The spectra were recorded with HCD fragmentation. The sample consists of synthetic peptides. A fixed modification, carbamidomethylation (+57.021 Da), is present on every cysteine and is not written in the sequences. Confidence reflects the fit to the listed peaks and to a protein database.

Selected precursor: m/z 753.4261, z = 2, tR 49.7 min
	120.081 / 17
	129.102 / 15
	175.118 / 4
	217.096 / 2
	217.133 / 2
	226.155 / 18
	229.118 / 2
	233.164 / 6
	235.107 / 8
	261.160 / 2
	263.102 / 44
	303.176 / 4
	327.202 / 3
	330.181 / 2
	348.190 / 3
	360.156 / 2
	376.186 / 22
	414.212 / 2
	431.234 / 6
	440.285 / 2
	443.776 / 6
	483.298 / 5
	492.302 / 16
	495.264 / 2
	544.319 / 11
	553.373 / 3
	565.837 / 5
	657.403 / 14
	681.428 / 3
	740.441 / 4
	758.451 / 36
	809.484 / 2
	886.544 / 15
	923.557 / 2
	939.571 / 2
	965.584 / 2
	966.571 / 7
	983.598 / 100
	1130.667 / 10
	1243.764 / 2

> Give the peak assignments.
immonium F	120.081
y1	175.118
int PK	226.155
int DL	229.118
int LF-CO	233.164
a2	235.107
int LF	261.160
b2	263.102
y3	303.176
int PKT	327.202
a3	348.190
b3	376.186
y4-NH3	414.212
y4	431.234
int PKTL	440.285
y8++	443.776
y9-H2O++	483.298
y9++	492.302
y5	544.319
int PKTLL	553.373
y10++	565.837
y6	657.403
int PKTLLQ	681.428
y7-H2O	740.441
y7	758.451
y8	886.544
y9-H2O	965.584
y9-NH3	966.571
y9	983.598
y10	1130.667

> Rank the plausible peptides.
FDLFPKTLLQAGR
Probability correct: 0.99
Other contenders: none in contention

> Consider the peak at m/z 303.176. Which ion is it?
The peak at m/z 303.176 is assigned to y3, which represents the last 3 residues (AGR), charge 1+.

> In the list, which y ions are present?
y1, y3, y4, y5, y6, y7, y8, y9 and y10.